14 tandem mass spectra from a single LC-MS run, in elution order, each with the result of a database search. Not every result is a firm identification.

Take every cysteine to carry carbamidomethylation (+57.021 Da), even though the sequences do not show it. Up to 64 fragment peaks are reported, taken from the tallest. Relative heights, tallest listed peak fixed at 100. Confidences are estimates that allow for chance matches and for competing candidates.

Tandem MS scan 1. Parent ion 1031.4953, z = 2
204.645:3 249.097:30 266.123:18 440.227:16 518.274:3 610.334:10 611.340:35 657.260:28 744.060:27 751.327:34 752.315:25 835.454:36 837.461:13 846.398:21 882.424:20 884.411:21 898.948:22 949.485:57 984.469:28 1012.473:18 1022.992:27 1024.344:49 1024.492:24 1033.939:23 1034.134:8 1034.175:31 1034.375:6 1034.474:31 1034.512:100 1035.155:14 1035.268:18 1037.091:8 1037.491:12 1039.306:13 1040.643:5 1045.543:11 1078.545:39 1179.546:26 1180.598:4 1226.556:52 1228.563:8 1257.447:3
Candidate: HQSTSDLLTENPQVAQHR picked at isotope +1
Match probability: 0.90
Ions assigned:
b2-NH3: 249.097
b2: 266.123
y3: 440.227
y5: 610.334
y5 iso1: 611.340
b7-H2O: 751.327
b7-NH3: 752.315
y7: 835.454
y15-NH3 2+: 846.398
b8: 882.424
y8: 949.485
y9: 1078.545
b11: 1226.556

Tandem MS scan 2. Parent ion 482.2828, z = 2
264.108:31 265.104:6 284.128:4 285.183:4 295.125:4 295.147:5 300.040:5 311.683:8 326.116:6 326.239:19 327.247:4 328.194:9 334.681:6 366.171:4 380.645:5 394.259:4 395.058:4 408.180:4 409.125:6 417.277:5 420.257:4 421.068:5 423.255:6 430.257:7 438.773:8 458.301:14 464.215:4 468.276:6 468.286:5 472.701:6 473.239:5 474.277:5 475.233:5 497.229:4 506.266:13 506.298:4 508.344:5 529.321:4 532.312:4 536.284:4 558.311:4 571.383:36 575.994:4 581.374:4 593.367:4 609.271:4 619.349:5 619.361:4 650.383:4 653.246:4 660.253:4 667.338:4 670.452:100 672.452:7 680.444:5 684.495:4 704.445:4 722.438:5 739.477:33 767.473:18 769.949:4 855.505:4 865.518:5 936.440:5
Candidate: SHS[Dehydrated]VILLGR
Match probability: 0.90
Ions assigned:
int(VIL): 326.239
y3-NH3: 328.194
y8-NH3 2+: 430.257
y8 2+: 438.773
y4: 458.301
b5: 506.266
y5: 571.383
b6: 619.361
y6: 670.452
y7-NH3: 722.438
y7: 739.477

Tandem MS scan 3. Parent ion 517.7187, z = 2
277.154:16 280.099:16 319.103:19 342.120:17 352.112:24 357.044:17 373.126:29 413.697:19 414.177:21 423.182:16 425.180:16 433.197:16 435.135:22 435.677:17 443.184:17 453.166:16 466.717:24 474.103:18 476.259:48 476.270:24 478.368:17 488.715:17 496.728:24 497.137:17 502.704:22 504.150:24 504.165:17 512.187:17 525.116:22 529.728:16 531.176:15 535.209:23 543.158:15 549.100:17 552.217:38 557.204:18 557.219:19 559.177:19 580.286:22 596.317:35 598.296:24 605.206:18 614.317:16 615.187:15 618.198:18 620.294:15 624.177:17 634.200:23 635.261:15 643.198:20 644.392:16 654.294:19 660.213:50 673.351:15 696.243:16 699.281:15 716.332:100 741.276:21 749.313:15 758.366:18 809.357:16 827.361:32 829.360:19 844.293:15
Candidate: no peptide assigned

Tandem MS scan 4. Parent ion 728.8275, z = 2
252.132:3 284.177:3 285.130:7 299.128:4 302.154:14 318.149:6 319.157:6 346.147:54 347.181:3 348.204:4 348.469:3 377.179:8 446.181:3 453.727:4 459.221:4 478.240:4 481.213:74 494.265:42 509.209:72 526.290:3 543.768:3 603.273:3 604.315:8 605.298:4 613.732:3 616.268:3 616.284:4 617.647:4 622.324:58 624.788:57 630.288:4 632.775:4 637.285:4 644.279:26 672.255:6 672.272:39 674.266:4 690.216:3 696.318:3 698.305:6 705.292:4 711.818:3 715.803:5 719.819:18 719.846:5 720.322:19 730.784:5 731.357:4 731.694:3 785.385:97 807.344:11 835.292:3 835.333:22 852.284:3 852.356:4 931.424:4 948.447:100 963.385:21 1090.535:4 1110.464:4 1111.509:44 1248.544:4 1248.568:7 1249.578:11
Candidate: [Glu->pyro-Glu]-EPHYYYQFTAR
Match probability: 0.70
Competing matches: none of these (0.30)
Ions assigned:
a3: 318.149
b3: 346.147
int(QFT): 377.179
a4: 481.213
y4: 494.265
b4: 509.209
y5-H2O: 604.315
y5-NH3: 605.298
y9-NH3 2+: 616.268
y5: 622.324
y9 2+: 624.788
a5: 644.279
b5: 672.272
precursor-H2O 2+: 719.819
precursor-NH3 2+: 720.322
y6: 785.385
b6: 835.333
int(PHYYYQ): 852.356
y7-NH3: 931.424
y7: 948.447
b7: 963.385
b8: 1110.464
y8: 1111.509
y9: 1248.568

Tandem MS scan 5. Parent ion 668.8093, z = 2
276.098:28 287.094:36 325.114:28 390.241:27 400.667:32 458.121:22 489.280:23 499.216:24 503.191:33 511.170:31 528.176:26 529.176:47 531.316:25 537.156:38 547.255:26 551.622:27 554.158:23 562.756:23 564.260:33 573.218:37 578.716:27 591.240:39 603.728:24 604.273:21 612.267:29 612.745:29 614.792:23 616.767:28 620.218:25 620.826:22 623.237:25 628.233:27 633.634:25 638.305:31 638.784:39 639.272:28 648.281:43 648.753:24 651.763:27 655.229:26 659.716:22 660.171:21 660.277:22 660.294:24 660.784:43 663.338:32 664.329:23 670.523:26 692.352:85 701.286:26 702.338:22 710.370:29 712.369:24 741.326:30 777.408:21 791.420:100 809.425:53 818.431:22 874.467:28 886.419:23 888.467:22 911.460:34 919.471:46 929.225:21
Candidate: no reliable match

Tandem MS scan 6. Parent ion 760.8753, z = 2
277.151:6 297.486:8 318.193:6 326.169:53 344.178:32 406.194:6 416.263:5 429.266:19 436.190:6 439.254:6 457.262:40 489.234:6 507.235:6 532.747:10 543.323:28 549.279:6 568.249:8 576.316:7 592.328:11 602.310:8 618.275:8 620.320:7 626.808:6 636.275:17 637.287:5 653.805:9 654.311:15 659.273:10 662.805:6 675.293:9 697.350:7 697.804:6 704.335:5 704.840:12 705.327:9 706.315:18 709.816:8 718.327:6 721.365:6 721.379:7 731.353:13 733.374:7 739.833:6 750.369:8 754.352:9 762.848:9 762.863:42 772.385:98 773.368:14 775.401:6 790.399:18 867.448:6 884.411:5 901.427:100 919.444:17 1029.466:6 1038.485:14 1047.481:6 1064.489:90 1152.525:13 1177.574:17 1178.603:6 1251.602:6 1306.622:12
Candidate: ITEIYE[Dehydrated]GTSEIQR
Match probability: 0.80
Competing matches: none of these (0.20)
Ions assigned:
int(IY): 277.151
b3-H2O: 326.169
b3: 344.178
int(EIY): 406.194
y3: 416.263
a4: 429.266
b4-H2O: 439.254
b4: 457.262
y9 2+: 532.747
a5: 592.328
b5-H2O: 602.310
b5: 620.320
y11 2+: 653.805
y12 2+: 704.335
b6: 731.353
y6: 733.374
y7-H2O: 772.385
y7-NH3: 773.368
y7: 790.399
y8-NH3: 884.411
y8: 901.427
y9: 1064.489
y10: 1177.574
y11: 1306.622

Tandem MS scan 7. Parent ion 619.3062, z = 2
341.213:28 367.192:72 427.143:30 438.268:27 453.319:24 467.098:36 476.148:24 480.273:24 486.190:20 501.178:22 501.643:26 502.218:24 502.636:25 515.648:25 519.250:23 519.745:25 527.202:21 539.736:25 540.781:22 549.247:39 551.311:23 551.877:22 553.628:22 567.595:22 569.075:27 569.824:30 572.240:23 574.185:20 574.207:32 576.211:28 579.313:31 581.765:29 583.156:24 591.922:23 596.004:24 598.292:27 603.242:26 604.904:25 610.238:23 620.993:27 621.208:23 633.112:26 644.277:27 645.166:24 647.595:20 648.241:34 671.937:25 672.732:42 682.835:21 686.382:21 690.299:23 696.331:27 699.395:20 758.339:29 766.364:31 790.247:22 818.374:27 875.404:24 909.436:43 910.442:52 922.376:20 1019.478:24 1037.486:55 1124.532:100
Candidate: LSQN[Ammonia-loss]NFALGYK
Match probability: 0.35
Competing matches: LSQNN[Ammonia-loss]FALGYK (0.35); none of these (0.30)
Ions assigned for the first candidate:
y3: 367.192
y4: 480.273
y9 2+: 519.250
y5: 551.311
b7: 758.339
y8: 909.436
b9-H2O: 910.442
y9: 1037.486
y10: 1124.532

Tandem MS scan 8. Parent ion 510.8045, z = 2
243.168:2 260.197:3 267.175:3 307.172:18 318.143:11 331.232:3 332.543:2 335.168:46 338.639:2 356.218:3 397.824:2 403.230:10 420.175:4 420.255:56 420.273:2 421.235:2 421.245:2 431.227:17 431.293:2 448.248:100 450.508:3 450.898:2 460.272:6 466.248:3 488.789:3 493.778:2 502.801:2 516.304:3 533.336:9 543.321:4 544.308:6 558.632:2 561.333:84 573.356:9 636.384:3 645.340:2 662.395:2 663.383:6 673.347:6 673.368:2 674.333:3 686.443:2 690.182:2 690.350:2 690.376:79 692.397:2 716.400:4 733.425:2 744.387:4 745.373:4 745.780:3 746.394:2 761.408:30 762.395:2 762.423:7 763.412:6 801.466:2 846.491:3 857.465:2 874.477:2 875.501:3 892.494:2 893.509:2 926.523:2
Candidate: no peptide assigned

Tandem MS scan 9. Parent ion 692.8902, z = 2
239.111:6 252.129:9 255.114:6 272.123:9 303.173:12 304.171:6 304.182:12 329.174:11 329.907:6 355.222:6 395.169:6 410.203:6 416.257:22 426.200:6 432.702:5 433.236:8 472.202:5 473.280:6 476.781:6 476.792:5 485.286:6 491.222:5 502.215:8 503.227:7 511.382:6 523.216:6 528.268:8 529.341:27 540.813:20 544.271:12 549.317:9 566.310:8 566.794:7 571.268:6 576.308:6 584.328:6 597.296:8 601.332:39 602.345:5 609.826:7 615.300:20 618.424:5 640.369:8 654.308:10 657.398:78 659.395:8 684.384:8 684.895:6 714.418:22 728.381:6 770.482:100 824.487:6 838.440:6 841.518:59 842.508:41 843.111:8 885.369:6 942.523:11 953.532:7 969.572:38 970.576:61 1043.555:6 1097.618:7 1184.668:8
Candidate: LSSQQALQLLQR
Match probability: 0.99
Ions assigned:
y2: 303.173
y3: 416.257
y8-NH3 2+: 476.781
y8 2+: 485.286
y4: 529.341
y9-NH3 2+: 540.813
b5: 544.271
y9 2+: 549.317
y10-NH3 2+: 584.328
b6-H2O: 597.296
b6: 615.300
y5-NH3: 640.369
y5: 657.398
precursor-NH3 2+: 684.384
b7: 728.381
y6: 770.482
y7-NH3: 824.487
b8-H2O: 838.440
y7: 841.518
y8: 969.572
y9: 1097.618
y10: 1184.668

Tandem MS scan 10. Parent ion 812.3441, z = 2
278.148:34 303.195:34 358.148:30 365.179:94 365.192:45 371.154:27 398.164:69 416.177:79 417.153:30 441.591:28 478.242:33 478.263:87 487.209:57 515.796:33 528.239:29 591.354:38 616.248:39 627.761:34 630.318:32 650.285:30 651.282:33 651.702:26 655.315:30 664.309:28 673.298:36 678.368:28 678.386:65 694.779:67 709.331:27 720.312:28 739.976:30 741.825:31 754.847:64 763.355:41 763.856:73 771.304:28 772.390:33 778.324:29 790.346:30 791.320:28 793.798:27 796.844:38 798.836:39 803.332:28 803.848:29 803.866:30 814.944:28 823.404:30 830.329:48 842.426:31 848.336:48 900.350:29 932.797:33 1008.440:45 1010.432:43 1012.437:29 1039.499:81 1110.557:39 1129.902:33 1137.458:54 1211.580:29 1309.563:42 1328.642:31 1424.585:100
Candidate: AQDTAES[Phospho]YSLISMK
Match probability: 0.98
Ions assigned:
y2: 278.148
y3: 365.179
b4-H2O: 398.164
b4: 416.177
y4: 478.263
b5: 487.209
y5: 591.354
b6: 616.248
y6: 678.386
precursor-H3PO4 2+: 763.355
precursor-H3PO4 2+ iso1: 763.856
precursor-H2O 2+: 803.332
precursor-NH3 2+: 803.848
b8-H3PO4: 848.336
y8: 1008.440
y9-H3PO4: 1039.499
y10-H3PO4: 1110.557
y9: 1137.458
y11-H3PO4: 1211.580
y11: 1309.563
y12: 1424.585

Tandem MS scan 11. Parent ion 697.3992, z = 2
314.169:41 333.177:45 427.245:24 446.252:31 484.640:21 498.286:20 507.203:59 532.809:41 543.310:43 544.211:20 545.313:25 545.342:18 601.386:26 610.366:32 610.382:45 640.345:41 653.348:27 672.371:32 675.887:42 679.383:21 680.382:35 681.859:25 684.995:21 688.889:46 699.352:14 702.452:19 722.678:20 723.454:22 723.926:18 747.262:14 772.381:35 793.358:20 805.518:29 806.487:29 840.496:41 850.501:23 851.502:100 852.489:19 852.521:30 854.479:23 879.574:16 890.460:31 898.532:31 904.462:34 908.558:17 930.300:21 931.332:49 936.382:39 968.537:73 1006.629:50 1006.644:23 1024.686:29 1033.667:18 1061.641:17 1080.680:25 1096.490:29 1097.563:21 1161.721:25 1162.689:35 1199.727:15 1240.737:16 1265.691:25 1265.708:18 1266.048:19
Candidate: unknown

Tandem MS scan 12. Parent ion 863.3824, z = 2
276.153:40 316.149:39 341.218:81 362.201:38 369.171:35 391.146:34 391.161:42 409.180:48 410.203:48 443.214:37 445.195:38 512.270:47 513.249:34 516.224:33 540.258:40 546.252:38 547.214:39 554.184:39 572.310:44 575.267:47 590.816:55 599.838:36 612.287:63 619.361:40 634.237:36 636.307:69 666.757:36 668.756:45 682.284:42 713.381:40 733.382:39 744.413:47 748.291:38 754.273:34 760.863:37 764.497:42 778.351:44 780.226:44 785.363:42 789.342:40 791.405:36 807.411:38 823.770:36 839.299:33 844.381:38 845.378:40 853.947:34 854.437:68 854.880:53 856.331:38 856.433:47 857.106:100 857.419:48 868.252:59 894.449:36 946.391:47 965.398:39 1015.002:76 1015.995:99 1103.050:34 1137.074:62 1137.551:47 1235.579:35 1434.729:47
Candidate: PDDYSTQWNLVMEK
Match probability: 0.35
Competing matches: none of these (0.65)
Ions assigned:
y2: 276.153
y5: 619.361
y6: 733.382
precursor-NH3 2+: 854.880

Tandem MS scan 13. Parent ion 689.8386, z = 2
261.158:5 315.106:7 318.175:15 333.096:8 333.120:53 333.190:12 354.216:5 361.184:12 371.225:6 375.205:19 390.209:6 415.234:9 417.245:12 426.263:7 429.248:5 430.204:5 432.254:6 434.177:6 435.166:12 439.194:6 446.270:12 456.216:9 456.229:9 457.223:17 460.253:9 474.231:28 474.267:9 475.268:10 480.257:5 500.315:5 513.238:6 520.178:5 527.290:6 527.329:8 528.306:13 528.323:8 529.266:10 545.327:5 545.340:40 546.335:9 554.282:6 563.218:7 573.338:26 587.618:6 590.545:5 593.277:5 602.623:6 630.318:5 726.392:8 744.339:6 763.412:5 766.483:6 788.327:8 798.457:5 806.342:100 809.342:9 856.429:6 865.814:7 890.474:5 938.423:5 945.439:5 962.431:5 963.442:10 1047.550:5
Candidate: GVLFGVPGAFTPGC
Match probability: 0.90
Ions assigned:
y3: 333.120
b4: 417.245
a5: 446.270
int(PGAFT): 474.231
b5: 474.267
a6: 545.340
y5-H2O: 563.218
b6: 573.338
y8-H2O: 788.327
y8: 806.342
y10: 962.431

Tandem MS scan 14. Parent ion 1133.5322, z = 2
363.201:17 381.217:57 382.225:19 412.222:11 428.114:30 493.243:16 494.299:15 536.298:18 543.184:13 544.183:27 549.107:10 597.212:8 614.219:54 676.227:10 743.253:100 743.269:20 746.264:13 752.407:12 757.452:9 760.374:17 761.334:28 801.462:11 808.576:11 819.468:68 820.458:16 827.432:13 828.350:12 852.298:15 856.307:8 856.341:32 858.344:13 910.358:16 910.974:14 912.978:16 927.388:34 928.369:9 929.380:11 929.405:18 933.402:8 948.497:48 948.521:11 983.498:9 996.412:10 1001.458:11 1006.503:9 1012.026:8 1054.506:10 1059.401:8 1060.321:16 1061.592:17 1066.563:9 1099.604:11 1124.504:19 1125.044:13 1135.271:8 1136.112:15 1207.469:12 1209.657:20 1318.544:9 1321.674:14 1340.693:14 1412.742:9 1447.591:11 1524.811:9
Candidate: CTSN[Ammonia-loss]PAEIAMFLEPLDLPHK
Match probability: 0.70
Competing matches: none of these (0.30)
Ions assigned:
y3: 381.217
b4-H2O: 428.114
y4: 494.299
b5: 543.184
b6: 614.219
b7: 743.269
y7-H2O: 801.462
y7: 819.468
a8: 828.350
b8: 856.341
b9-NH3: 910.358
y16 2+: 910.974
b9: 927.388
y8: 948.521
y9: 1061.592
precursor-NH3 2+: 1125.044
y11-H2O: 1321.674
b13: 1447.591

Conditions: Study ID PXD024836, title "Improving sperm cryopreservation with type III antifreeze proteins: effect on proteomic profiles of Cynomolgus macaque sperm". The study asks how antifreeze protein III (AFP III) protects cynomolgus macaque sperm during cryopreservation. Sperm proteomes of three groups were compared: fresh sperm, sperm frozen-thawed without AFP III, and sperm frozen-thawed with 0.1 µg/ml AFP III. enzyme=trypsin. The instrument was timsTOF Pro.